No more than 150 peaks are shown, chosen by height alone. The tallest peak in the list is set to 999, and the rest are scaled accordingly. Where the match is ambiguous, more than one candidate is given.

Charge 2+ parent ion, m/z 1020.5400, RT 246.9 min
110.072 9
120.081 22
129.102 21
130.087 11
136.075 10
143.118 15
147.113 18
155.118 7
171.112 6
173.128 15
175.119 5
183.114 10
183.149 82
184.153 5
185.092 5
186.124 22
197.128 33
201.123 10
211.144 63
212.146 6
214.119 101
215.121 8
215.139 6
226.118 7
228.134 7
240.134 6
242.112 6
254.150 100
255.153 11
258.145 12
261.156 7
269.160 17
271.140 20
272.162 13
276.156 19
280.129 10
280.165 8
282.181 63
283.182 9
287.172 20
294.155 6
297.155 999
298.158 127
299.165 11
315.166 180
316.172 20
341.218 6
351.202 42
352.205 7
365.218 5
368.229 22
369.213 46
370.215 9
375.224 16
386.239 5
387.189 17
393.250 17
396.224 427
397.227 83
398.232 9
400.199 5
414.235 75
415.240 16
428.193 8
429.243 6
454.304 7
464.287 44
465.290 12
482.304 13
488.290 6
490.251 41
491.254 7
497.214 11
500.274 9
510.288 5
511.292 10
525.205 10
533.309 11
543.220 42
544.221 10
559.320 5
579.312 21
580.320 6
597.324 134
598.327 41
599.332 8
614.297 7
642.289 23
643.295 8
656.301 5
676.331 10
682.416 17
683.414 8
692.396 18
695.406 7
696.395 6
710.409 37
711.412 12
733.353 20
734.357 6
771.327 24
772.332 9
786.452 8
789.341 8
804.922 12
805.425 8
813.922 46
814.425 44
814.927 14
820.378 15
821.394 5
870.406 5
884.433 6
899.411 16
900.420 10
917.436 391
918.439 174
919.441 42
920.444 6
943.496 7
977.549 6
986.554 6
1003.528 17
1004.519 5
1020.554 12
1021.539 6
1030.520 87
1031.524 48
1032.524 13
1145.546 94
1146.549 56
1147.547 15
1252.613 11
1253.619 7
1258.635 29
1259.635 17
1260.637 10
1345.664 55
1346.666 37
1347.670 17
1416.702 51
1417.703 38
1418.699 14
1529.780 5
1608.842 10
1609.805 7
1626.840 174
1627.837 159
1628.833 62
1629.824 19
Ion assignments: 147.113: y1+, 276.156: y2+, 375.224: y3+, 490.251: y4+, 676.331: y5+, 733.353: y6+, 820.378: y7+, 917.436: y8+, 1030.520: y9+, 1145.546: y10+, 1258.635: y11+, 1345.664: y12+, 1416.702: y13+, 1529.780: y14+, 1626.840: y15+, 813.922: y15++, 214.119: b2+, 315.166: b3+, 414.235: b4+, 511.292: b5+, 695.406: b7+, 129.102: y1-H2O+, 130.087: y1-NH3+, 258.145: y2-H2O+, 1609.805: y15-NH3+, 804.922: y15-H2O++, 297.155: b3-H2O+, 396.224: b4-H2O+, 186.124: a2+, 287.172: a3+, 386.239: a4+, 173.128: int(TV-CO), 183.114: int(TV-H2O), 183.149: int(PI-CO), 185.092: int(PS), 197.128: int(VP), 201.123: int(TV), 211.144: int(PI), 215.139: int(LT), 242.112: int(PSG), 254.150: int(IAS-H2O), 272.162: int(IAS), 282.181: int(PIA), 369.213: int(PIAS), 387.189: int(ASID), 428.193: int(PSGW), 543.220: int(PSGWD), 597.324: int(PIASID), 642.289: int(PSGWDV), 184.153: int(PI-CO) isotope, 212.146: int(PI) isotope, 215.121: b2+ isotope, 255.153: int(IAS-H2O) isotope, 283.182: int(PIA) isotope, 298.158: b3-H2O+ isotope, 299.165: b3-H2O+ 2nd isotope, 316.172: b3+ isotope, 370.215: int(PIAS) isotope, 397.227: b4-H2O+ isotope, 398.232: b4-H2O+ 2nd isotope, 415.240: b4+ isotope, 491.254: y4+ isotope, 544.221: int(PSGWD) isotope, 598.327: int(PIASID) isotope, 599.332: int(PIASID) 2nd isotope, 643.295: int(PSGWDV) isotope, 734.357: y6+ isotope, 805.425: y15-H2O++ isotope, 814.425: y15++ isotope, 814.927: y15++ 2nd isotope, 918.439: y8+ isotope, 919.441: y8+ 2nd isotope, 920.444: y8+ 3rd isotope, 1031.524: y9+ isotope, 1032.524: y9+ 2nd isotope, 1146.549: y10+ isotope, 1147.547: y10+ 2nd isotope, 1259.635: y11+ isotope, 1260.637: y11+ 2nd isotope, 1346.666: y12+ isotope, 1347.670: y12+ 2nd isotope, 1417.703: y13+ isotope, 1418.699: y13+ 2nd isotope, 1627.837: y15+ isotope, 1628.833: y15+ 2nd isotope, 1629.824: y15+ 3rd isotope
Best match: (carb)-GLTVPIASIDIPSGWDVEK
ID confidence: high, 99%
Molecular formula: C92H146N22O30; Matched intensity: 87%; Protein match: NAD(P)H-hydrate epimerase (NAXE, Q8NCW5); Location: 209-227; Measured neutral mass: 2039.065 Da; Residues whose order the peaks leave open: G1-L2

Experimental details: Species of origin: Homo sapiens. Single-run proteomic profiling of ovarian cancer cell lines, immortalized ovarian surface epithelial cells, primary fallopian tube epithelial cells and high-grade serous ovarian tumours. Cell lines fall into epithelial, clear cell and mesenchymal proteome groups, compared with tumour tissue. The protein sample was treated with trypsin for digestion. Fragmentation | HCD.